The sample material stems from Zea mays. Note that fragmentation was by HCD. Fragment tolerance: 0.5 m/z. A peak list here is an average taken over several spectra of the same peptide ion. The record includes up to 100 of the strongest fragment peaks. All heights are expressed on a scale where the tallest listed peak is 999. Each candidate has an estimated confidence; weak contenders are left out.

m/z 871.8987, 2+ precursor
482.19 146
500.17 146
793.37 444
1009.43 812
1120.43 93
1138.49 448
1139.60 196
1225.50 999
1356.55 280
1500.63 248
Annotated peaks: 793.37 (y7+), 1009.43 (y9+ +SE), 1138.49 (y10+ +E), 1225.50 (y11+ +S), 1356.55 (y12+ +M), 1500.63 (y14+ +GS), 1120.43 (b11+), 500.17 (b5-H2O+), 1139.60 (y10+ M+1)
Call: ELGSMSESEAVDYVAR
Estimated probability: 90%
Other contenders: n/a
Calculated mass: 1741.7829 Da
Cleavages seen: 7 of 15
Order not fixed by the main ion series: E1-L2, G3-S4, S8-E9, A10-V11, D12-R16